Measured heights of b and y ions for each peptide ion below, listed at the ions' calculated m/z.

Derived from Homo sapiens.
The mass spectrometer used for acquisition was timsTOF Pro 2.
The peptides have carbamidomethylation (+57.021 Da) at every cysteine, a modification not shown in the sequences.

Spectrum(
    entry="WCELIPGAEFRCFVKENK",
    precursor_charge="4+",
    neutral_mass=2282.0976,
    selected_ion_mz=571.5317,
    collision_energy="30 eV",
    peaks=[
    (347.117,28,"b2"),
    (390.198,20,"y3"),
    (476.160,39,"b3"),
    (518.293,22,"y4"),
    (589.244,25,"b4"),
    (614.319,22,"y9^2+"),
    (617.362,19,"y5"),
    (678.840,33,"y10^2+"),
    (680.329,12,"b11^2+"),
    (702.328,4,"b5"),
    (714.359,18,"y11^2+"),
    (742.869,40,"y12^2+"),
    (791.396,100,"y13^2+"),
    (847.938,15,"y14^2+"),
    (904.480,4,"y15^2+"),
    (924.461,12,"y7"),
    (927.439,12,"b8"),
    (1080.562,12,"y8")
]
)

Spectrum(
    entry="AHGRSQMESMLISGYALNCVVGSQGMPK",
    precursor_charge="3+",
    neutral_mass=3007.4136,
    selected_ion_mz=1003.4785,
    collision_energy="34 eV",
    peaks=[
    (647.318,34,"y6"),
    (704.340,65,"y7"),
    (714.840,52,"b13^2+"),
    (768.357,55,"b7"),
    (973.964,71,"b18^2+"),
    (1103.514,40,"b20^2+"),
    (1225.075,100,"b23^2+"),
    (1289.634,29,"y12"),
    (1317.615,63,"b25^2+"),
    (1383.135,27,"b26^2+")
]
)

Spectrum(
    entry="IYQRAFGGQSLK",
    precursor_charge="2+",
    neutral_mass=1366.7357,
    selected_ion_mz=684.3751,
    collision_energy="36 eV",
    peaks=[
    (347.229,76,"y3"),
    (532.309,98,"y5"),
    (561.314,48,"b4"),
    (589.330,8,"y6"),
    (632.352,19,"b5"),
    (779.420,39,"b6"),
    (807.436,36,"y8"),
    (836.441,73,"b7"),
    (893.463,36,"b8"),
    (1021.521,100,"b9"),
    (1108.553,72,"b10"),
    (1221.637,15,"b11"),
    (1254.659,22,"y11")
]
)

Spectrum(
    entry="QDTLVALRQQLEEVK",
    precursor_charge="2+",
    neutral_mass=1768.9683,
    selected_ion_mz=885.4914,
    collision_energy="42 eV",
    peaks=[
    (246.181,69,"y2"),
    (375.224,95,"y3"),
    (458.225,100,"b4"),
    (873.468,10,"y7"),
    (897.515,48,"b8"),
    (1029.569,52,"y8"),
    (1213.690,54,"y10"),
    (1266.716,59,"b11"),
    (1312.758,61,"y11"),
    (1395.759,64,"b12"),
    (1524.802,68,"b13")
]
)

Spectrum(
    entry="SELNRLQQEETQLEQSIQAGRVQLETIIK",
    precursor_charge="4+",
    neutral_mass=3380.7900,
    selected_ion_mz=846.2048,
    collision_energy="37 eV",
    peaks=[
    (217.082,39,"b2"),
    (260.197,35,"y2"),
    (330.166,20,"b3"),
    (421.230,52,"b7^2+"),
    (474.329,29,"y4"),
    (485.259,63,"b8^2+"),
    (549.781,40,"b9^2+"),
    (578.856,39,"y10^2+"),
    (600.310,38,"b5"),
    (614.302,71,"b10^2+"),
    (614.375,48,"y11^2+"),
    (664.826,86,"b11^2+"),
    (678.404,58,"y12^2+"),
    (713.394,51,"b6"),
    (716.455,16,"y6"),
    (728.855,87,"b12^2+"),
    (734.946,67,"y13^2+"),
    (778.462,41,"y14^2+"),
    (785.397,44,"b13^2+"),
    (841.453,37,"b7"),
    (842.491,87,"y15^2+"),
    (844.514,39,"y7"),
    (849.918,46,"b14^2+"),
    (907.013,100,"y16^2+"),
    (913.948,34,"b15^2+"),
    (943.582,47,"y8"),
    (957.464,48,"b16^2+"),
    (963.555,64,"y17^2+"),
    (969.511,25,"b8"),
    (1014.006,55,"b17^2+"),
    (1027.584,57,"y18^2+"),
    (1078.035,54,"b18^2+"),
    (1078.108,42,"y19^2+"),
    (1098.554,48,"b9"),
    (1099.683,17,"y9"),
    (1142.629,9,"y20^2+"),
    (1207.150,27,"y21^2+"),
    (1227.596,37,"b10"),
    (1271.180,37,"y22^2+"),
    (1328.644,81,"b11"),
    (1456.703,38,"b12"),
    (1569.787,15,"b13")
]
)

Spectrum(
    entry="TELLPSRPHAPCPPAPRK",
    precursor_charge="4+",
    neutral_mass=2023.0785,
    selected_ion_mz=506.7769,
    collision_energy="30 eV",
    peaks=[
    (231.098,42,"b2"),
    (303.214,31,"y2"),
    (333.208,46,"y6^2+"),
    (344.182,43,"b3"),
    (400.267,41,"y3"),
    (447.756,19,"b8^2+"),
    (461.750,31,"y8^2+"),
    (471.304,34,"y4"),
    (516.285,100,"b9^2+"),
    (568.357,99,"y5"),
    (641.350,41,"b6"),
    (665.409,52,"y6"),
    (680.346,38,"b12^2+"),
    (735.891,37,"y13^2+"),
    (777.398,41,"b14^2+"),
    (784.417,58,"y14^2+"),
    (825.440,7,"y7"),
    (840.959,25,"y15^2+"),
    (861.443,26,"b16^2+"),
    (922.493,14,"y8"),
    (1227.641,8,"y11")
]
)

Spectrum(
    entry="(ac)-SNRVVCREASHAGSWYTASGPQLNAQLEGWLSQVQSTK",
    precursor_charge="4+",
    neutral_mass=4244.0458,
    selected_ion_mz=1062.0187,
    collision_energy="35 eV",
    peaks=[
    (248.160,46,"y2"),
    (335.193,63,"y3"),
    (345.693,70,"y6^2+"),
    (463.251,23,"y4"),
    (538.790,73,"y9^2+"),
    (562.320,68,"y5"),
    (631.822,100,"y11^2+"),
    (690.378,41,"y6"),
    (752.394,44,"y13^2+"),
    (777.410,32,"y7"),
    (890.494,43,"y8"),
    (1043.505,41,"b8"),
    (1076.573,31,"y9"),
    (1110.006,43,"b20^2+"),
    (1133.595,37,"y10"),
    (1158.532,54,"b21^2+"),
    (1262.638,24,"y11"),
    (1375.722,28,"y12"),
    (1435.673,40,"b26^2+")
]
)